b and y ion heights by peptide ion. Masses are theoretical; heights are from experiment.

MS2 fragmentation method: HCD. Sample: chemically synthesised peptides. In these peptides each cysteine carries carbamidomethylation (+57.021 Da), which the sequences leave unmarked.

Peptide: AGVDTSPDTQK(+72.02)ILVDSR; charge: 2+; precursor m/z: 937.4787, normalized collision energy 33
> m/z 175.1190 intensidad 35 y1
> m/z 228.1343 intensidad 20 b3
> m/z 262.1510 intensidad 100 y2
> m/z 343.1612 intensidad 15 b4
> m/z 377.1779 intensidad 32 y3
> m/z 444.2089 intensidad 11 b5
> m/z 476.2463 intensidad 17 y4
> m/z 589.3304 intensidad 42 y5
> m/z 702.4145 intensidad 14 y6
> m/z 902.5306 intensidad 15 y7
> m/z 1131.6368 intensidad 10 y9
> m/z 1343.7166 intensidad 62 y11

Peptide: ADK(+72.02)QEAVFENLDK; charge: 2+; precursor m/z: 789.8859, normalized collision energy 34
> m/z 147.1128 intensidad 40 y1
> m/z 187.0713 intensidad 15 b2
> m/z 262.1397 intensidad 36 y2
> m/z 375.2238 intensidad 21 y3
> m/z 383.1925 intensidad 9 y6++
> m/z 387.1874 intensidad 94 b3
> m/z 489.2667 intensidad 50 y4
> m/z 515.2460 intensidad 15 b4
> m/z 618.3093 intensidad 33 y5
> m/z 644.2886 intensidad 13 b5
> m/z 765.3777 intensidad 100 y6
> m/z 864.4462 intensidad 53 y7
> m/z 935.4833 intensidad 75 y8
> m/z 1064.5259 intensidad 88 y9
> m/z 1192.5845 intensidad 30 y10
> m/z 1317.6321 intensidad 6 b11
> m/z 1392.7006 intensidad 9 y11

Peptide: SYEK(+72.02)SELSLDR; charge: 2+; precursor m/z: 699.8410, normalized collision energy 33
> m/z 175.1190 intensidad 30 y1
> m/z 251.1026 intensidad 28 b2
> m/z 290.1459 intensidad 6 y2
> m/z 302.1767 intensidad 2 y5++
> m/z 380.1452 intensidad 6 b3
> m/z 403.2299 intensidad 8 y3
> m/z 490.2620 intensidad 30 y4
> m/z 510.2720 intensidad 5 y8++
> m/z 580.2613 intensidad 5 b4
> m/z 603.3461 intensidad 26 y5
> m/z 656.3250 intensidad 1 y10++
> m/z 732.3887 intensidad 29 y6
> m/z 819.4207 intensidad 100 y7
> m/z 1019.5367 intensidad 51 y8
> m/z 1148.5793 intensidad 46 y9

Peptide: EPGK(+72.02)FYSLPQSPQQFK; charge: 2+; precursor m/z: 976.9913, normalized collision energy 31
> m/z 147.1128 intensidad 18 y1
> m/z 227.1026 intensidad 1 b2
> m/z 294.1812 intensidad 7 y2
> m/z 422.2398 intensidad 9 y3
> m/z 484.2402 intensidad 13 b4
> m/z 546.2740 intensidad 2 b9++
> m/z 647.3511 intensidad 38 y5
> m/z 702.3457 intensidad 1 b12++
> m/z 734.3832 intensidad 24 y6
> m/z 735.3748 intensidad 6 y12++
> m/z 794.3719 intensidad 6 b6
> m/z 830.4043 intensidad 1 b14++
> m/z 835.4329 intensidad 1 y13++
> m/z 881.4039 intensidad 3 b7
> m/z 959.4945 intensidad 100 y8
> m/z 994.4880 intensidad 3 b8
> m/z 1072.5786 intensidad 6 y9
> m/z 1159.6106 intensidad 30 y10
> m/z 1322.6740 intensidad 19 y11
> m/z 1469.7423 intensidad 10 y12

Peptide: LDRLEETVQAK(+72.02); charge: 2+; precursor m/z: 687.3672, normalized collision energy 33
> m/z 219.1339 intensidad 100 y1
> m/z 229.1183 intensidad 3 b2
> m/z 290.1711 intensidad 89 y2
> m/z 378.6980 intensidad 1 b6++
> m/z 418.2296 intensidad 12 y3
> m/z 429.2218 intensidad 3 b7++
> m/z 478.7560 intensidad 3 b8++
> m/z 498.3035 intensidad 3 b4
> m/z 517.2980 intensidad 2 y4
> m/z 542.7853 intensidad 1 b9++
> m/z 578.3038 intensidad 2 b10++
> m/z 627.3461 intensidad 15 b5
> m/z 756.3887 intensidad 21 b6
> m/z 857.4363 intensidad 39 b7
> m/z 956.5048 intensidad 56 b8
> m/z 1084.5634 intensidad 74 b9
> m/z 1155.6005 intensidad 30 b10

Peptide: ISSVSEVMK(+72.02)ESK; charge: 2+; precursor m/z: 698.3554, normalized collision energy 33
> m/z 147.1128 intensidad 17 y1
> m/z 201.1234 intensidad 20 b2
> m/z 234.1448 intensidad 12 y2
> m/z 288.1554 intensidad 9 b3
> m/z 363.1874 intensidad 11 y3
> m/z 563.3035 intensidad 22 y4
> m/z 694.3440 intensidad 37 y5
> m/z 793.4124 intensidad 32 y6
> m/z 833.4073 intensidad 5 b8
> m/z 922.4550 intensidad 25 y7
> m/z 1009.4871 intensidad 100 y8
> m/z 1108.5554 intensidad 18 y9
> m/z 1195.5875 intensidad 31 y10
> m/z 1282.6195 intensidad 34 y11

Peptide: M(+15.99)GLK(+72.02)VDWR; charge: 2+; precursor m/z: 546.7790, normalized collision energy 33
> m/z 175.1190 intensidad 21 y1
> m/z 205.0641 intensidad 17 b2
> m/z 288.1505 intensidad 1 y4++
> m/z 318.1482 intensidad 20 b3
> m/z 361.1983 intensidad 100 y2
> m/z 388.2085 intensidad 3 y5++
> m/z 444.7505 intensidad 3 y6++
> m/z 476.2252 intensidad 22 y3
> m/z 518.2643 intensidad 6 b4
> m/z 575.2936 intensidad 29 y4
> m/z 617.3327 intensidad 1 b5
> m/z 732.3597 intensidad 2 b6
> m/z 775.4097 intensidad 49 y5
> m/z 888.4938 intensidad 13 y6
> m/z 945.5153 intensidad 18 y7

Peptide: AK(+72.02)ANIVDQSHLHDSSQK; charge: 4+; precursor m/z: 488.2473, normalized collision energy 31
> m/z 147.1128 intensidad 24 y1
> m/z 272.1605 intensidad 64 b2
> m/z 275.1714 intensidad 2 y2
> m/z 285.6659 intensidad 1 b5++
> m/z 343.1976 intensidad 20 b3
> m/z 362.2034 intensidad 16 y3
> m/z 449.2354 intensidad 32 y4
> m/z 457.2405 intensidad 51 b4
> m/z 476.2358 intensidad 9 y8++
> m/z 498.5829 intensidad 2 y13+++
> m/z 519.7518 intensidad 21 y9++
> m/z 530.2620 intensidad 10 b14+++
> m/z 564.2624 intensidad 19 y5
> m/z 570.3246 intensidad 86 b5
> m/z 583.7811 intensidad 7 y10++
> m/z 641.2946 intensidad 100 y11++
> m/z 690.8287 intensidad 45 y12++
> m/z 701.3213 intensidad 35 y6
> m/z 804.3923 intensidad 7 y14++
> m/z 814.4053 intensidad 16 y7
> m/z 951.4643 intensidad 4 y8
> m/z 1038.4963 intensidad 8 y9
> m/z 1166.5549 intensidad 1 y10

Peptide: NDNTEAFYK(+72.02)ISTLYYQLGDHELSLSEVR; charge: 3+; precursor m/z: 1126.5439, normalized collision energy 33
> m/z 175.1190 intensidad 29 y1
> m/z 230.0771 intensidad 54 b2
> m/z 274.1874 intensidad 34 y2
> m/z 302.1767 intensidad 10 y5++
> m/z 344.1201 intensidad 19 b3
> m/z 403.2299 intensidad 11 y3
> m/z 445.1678 intensidad 22 b4
> m/z 490.2620 intensidad 26 y4
> m/z 574.2103 intensidad 9 b5
> m/z 603.3461 intensidad 12 y5
> m/z 645.2474 intensidad 8 b6
> m/z 677.8517 intensidad 9 y12++
> m/z 690.3781 intensidad 35 y6
> m/z 741.8810 intensidad 5 y13++
> m/z 792.3159 intensidad 4 b7
> m/z 803.4622 intensidad 35 y7
> m/z 823.4127 intensidad 18 y14++
> m/z 904.9443 intensidad 10 y15++
> m/z 932.5048 intensidad 26 y8
> m/z 961.4863 intensidad 11 y16++
> m/z 1012.0102 intensidad 9 y17++
> m/z 1055.5262 intensidad 37 y18++
> m/z 1069.5636 intensidad 75 y9
> m/z 1112.0682 intensidad 28 y19++
> m/z 1184.5906 intensidad 16 y10
> m/z 1212.1262 intensidad 23 y20++
> m/z 1241.6121 intensidad 100 y11
> m/z 1293.6580 intensidad 13 y21++
> m/z 1354.6962 intensidad 56 y12
> m/z 1367.1921 intensidad 8 y22++
> m/z 1402.7107 intensidad 9 y23++
> m/z 1467.2321 intensidad 4 y24++
> m/z 1482.7546 intensidad 37 y13
> m/z 1645.8180 intensidad 38 y14
> m/z 1808.8813 intensidad 26 y15
> m/z 1921.9655 intensidad 7 y16

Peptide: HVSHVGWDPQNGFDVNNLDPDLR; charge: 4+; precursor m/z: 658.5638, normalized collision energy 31
> m/z 175.1190 intensidad 57 y1
> m/z 231.1164 intensidad 1 b4++
> m/z 237.1346 intensidad 18 b2
> m/z 250.6450 intensidad 19 y4++
> m/z 280.6506 intensidad 3 b5++
> m/z 288.2030 intensidad 78 y2
> m/z 308.1585 intensidad 1 y5++
> m/z 309.1613 intensidad 5 b6++
> m/z 324.1666 intensidad 6 b3
> m/z 364.7005 intensidad 6 y6++
> m/z 402.2010 intensidad 3 b7++
> m/z 403.2299 intensidad 7 y3
> m/z 459.7145 intensidad 46 b8++
> m/z 461.2256 intensidad 13 b4
> m/z 500.2827 intensidad 100 y4
> m/z 560.2939 intensidad 13 b5
> m/z 572.2701 intensidad 63 b10++
> m/z 597.2729 intensidad 13 b16+++
> m/z 615.3097 intensidad 38 y5
> m/z 617.3154 intensidad 9 b6
> m/z 728.3937 intensidad 11 y6
> m/z 731.3365 intensidad 2 b13++
> m/z 788.8500 intensidad 22 b14++
> m/z 803.3947 intensidad 13 b7
> m/z 838.3842 intensidad 1 b15++
> m/z 842.4366 intensidad 13 y7
> m/z 895.4057 intensidad 2 b16++
> m/z 918.4217 intensidad 26 b8
> m/z 952.4272 intensidad 6 b17++
> m/z 956.4796 intensidad 14 y8
> m/z 1055.5480 intensidad 6 y9
> m/z 1086.0112 intensidad 5 y19++
> m/z 1143.5330 intensidad 4 b10
> m/z 1170.5750 intensidad 1 y10
> m/z 1257.5759 intensidad 1 b11
> m/z 1314.5974 intensidad 1 b12
> m/z 1317.6433 intensidad 1 y11

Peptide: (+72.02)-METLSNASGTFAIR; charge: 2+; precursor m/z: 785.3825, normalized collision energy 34
> m/z 175.1190 intensidad 43 y1
> m/z 288.2030 intensidad 10 y2
> m/z 359.2401 intensidad 11 y3
> m/z 506.3085 intensidad 7 y4
> m/z 607.3562 intensidad 8 y5
> m/z 664.3777 intensidad 9 y6
> m/z 751.4097 intensidad 37 y7
> m/z 822.4468 intensidad 22 y8
> m/z 936.4897 intensidad 33 y9
> m/z 1023.5218 intensidad 100 y10
> m/z 1136.6058 intensidad 27 y11
> m/z 1237.6536 intensidad 11 y12
> m/z 1366.6962 intensidad 11 y13

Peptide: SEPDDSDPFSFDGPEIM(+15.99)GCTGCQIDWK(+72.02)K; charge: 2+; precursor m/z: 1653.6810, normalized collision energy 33
> m/z 347.2289 intensidad 100 y2
> m/z 533.3082 intensidad 66 y3
> m/z 648.3351 intensidad 71 y4
> m/z 761.4192 intensidad 46 y5

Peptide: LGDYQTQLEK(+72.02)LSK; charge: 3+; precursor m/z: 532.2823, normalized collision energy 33
> m/z 147.1128 intensidad 100 y1
> m/z 171.1128 intensidad 9 b2
> m/z 234.1448 intensidad 32 y2
> m/z 286.1397 intensidad 8 b3
> m/z 347.2289 intensidad 25 y3
> m/z 547.3450 intensidad 33 y4
> m/z 676.3876 intensidad 20 y5
> m/z 741.3777 intensidad 29 y12++